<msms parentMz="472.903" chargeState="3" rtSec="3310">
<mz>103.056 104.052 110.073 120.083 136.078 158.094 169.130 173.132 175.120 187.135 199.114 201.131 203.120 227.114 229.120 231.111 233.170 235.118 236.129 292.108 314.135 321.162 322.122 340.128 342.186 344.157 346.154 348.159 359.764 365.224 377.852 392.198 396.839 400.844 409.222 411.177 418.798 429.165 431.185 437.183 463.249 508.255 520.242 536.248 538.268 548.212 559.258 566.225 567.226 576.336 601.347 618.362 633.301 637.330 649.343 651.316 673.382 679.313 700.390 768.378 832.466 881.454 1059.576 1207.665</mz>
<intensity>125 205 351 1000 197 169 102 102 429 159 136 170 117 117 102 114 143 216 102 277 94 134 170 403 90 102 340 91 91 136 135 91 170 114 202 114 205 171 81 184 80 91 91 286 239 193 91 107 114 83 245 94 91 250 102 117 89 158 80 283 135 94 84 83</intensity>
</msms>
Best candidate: HSDPVLMVEAYR
Est. probability: 99%
Runners-up: none in contention
Modifications: none
Chemical formula: C62H97N17O19S
Cleavages seen: 8 of 11
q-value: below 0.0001
Source protein: 4-hydroxy-3-methylbut-2-en-1-yl diphosphate synthase (flavodoxin) (ispG, Q8NP12)
Protein positions: 180-191
Marked peaks: y1 +R = 175.12, y3 +AY = 409.22, y4 +E = 538.27, y5 +V = 637.33, y6 +M = 768.38, y7 +L = 881.45, b3 +HSD = 340.13, b4 +P = 437.18, b5 +V = 536.25, b6 +L = 649.34, y1-NH3 = 158.09, y2-NH3 = 321.16, y3-NH3 = 392.20, y9-H2O = 1059.58, b3-H2O = 322.12, a5 = 508.26, immonium M = 104.05, immonium H = 110.07, immonium Y = 136.08

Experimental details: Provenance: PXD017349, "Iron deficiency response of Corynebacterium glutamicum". Sample from Corynebacterium glutamicum ATCC 13032. The study examines how the soil bacterium Corynebacterium glutamicum adjusts its proteome to iron limitation during growth in glucose minimal medium. Wild-type cells were grown with regular (36 µM) or low (1 µM) iron in biological triplicates, with technical replicates, and harvested in late exponential phase. They were analysed by shotgun nanoLC-MS/MS and SWATH-MS quantification. Experimental condition: strain: ATCC 13032; genotype: wild type; material: cells; medium: glucose minimal medium; time: late exponential phase; treatment: regular iron; dose: 36 µM iron. The protein sample was treated with trypsin for digestion. Instrument: TripleTOF 6600.